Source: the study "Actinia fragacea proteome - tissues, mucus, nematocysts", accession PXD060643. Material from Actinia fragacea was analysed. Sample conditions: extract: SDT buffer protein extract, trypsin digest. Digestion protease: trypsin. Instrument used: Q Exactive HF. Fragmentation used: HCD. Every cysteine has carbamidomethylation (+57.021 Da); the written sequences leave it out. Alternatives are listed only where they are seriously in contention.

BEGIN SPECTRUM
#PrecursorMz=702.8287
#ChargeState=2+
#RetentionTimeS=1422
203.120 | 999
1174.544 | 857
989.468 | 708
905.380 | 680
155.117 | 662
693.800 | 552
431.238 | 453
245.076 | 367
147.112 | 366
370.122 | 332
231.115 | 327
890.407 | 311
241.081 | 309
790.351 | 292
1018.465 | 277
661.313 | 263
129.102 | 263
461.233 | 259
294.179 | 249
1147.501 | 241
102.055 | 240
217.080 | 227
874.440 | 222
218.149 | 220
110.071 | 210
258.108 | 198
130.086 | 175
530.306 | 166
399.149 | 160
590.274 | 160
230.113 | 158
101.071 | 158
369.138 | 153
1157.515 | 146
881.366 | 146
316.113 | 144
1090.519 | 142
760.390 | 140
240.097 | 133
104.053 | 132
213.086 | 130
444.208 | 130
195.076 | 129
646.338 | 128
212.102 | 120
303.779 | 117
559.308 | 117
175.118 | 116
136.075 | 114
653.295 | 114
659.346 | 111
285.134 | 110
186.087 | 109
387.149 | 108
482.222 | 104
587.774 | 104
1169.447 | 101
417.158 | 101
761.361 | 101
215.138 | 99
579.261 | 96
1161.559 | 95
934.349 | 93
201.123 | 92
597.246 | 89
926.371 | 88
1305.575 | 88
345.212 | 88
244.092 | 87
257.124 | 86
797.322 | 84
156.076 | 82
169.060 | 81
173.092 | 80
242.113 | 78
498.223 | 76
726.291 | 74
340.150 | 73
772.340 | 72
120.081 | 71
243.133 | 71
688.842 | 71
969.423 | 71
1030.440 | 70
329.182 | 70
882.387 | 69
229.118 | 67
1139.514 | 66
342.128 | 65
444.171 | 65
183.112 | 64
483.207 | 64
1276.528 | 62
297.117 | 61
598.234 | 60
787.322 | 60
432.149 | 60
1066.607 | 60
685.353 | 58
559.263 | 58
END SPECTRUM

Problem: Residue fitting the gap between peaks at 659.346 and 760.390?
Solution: The step is 101.044; threonine (T) has residue mass 101.048 and matches it.

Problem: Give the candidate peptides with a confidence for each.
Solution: VMGQDNTEVHFK
Probability correct: 99%

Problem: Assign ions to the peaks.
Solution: y1 = 147.11, y2 = 294.18, y3 = 431.24, y4 = 530.31, y5 = 659.35, y6 = 760.39, y7 = 874.44, y8 = 989.47, y9++ = 559.26, y10 = 1174.54, y10++ = 587.77, y11 = 1305.58, y11++ = 653.30, b2 = 231.12, y1-H2O = 129.10, y1-NH3 = 130.09, y10-NH3 = 1157.52, y10-NH3++ = 579.26, a2 = 203.12, int(MGQD) = 432.15, int(NTEV) = 444.21, Q immonium = 101.07, E immonium = 102.06, M immonium = 104.05, H immonium = 110.07, F immonium = 120.08

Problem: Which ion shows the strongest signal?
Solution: At m/z 203.120: a2, corresponding to the first 2 residues (VM), charge 1+, minus CO.